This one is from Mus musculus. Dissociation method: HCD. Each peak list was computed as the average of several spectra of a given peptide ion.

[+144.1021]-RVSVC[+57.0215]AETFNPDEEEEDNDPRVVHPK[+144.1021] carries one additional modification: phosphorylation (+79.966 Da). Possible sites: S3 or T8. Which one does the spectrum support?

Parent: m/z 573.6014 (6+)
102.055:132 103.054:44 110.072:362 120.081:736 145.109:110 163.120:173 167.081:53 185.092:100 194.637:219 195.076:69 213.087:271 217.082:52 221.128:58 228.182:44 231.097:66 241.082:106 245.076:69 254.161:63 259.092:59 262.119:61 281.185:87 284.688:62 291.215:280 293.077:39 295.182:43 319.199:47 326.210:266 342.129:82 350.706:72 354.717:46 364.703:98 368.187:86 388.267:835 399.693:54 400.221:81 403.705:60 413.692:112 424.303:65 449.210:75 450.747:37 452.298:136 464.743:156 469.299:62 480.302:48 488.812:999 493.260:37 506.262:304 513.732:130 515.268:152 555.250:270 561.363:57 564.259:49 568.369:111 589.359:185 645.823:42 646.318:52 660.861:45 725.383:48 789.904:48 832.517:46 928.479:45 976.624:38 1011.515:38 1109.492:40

Modified at S3: [+144.1021]-RVS[+79.9663]VC[+57.0215]AETFNPDEEEEDNDPRVVHPK[+144.1021]. When tested against b5^2+ at 413.692, b6^2+ at 449.210 and b7^2+ at 513.732, the placement at S3 holds and the placement at T8 does not.

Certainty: secure
Ion assignments: 488.812 (y7^2+); 388.267 (y2); 120.081 (Imm-F); 110.072 (Imm-H); 291.215 (y1); 213.087 (internal PD); 555.250 (b8-H2O^2+); 326.210 (y7^3+); 194.637 (y2^2+); 589.359 (internal PRVVH); 464.743 (b7-H3PO4^2+); 515.268 (b8-H3PO4^2+); 452.298 (internal PRVV); 102.055 (Imm-E); 513.732 (b7^2+); 413.692 (b5^2+); 568.369 (b4-H3PO4); 145.109 (whole tag); 241.082 (internal EE-H2O); 185.092 (internal PD-CO); 364.703 (b5-H3PO4^2+); 342.129 (internal PDE); 400.221 (b6-H3PO4^2+); 449.210 (b6^2+); 245.076 (internal DE); 231.097 (internal ET); 254.161 (internal PR); 469.299 (b3-H3PO4); 284.688 (b4-H3PO4^2+); 262.119 (internal FN); 259.092 (internal EE); 646.318 (b10-H3PO4^2+ iso1); 217.082 (internal DE-CO); 564.259 (b8^2+); 789.904 (y12^2+); 725.383 (y11^2+); 480.302 (y7-NH3^2+); 660.861 (y10^2+); 928.479 (b7-H3PO4); 645.823 (b10-H3PO4^2+); 1109.492 (b8-H2O); 976.624 (y7)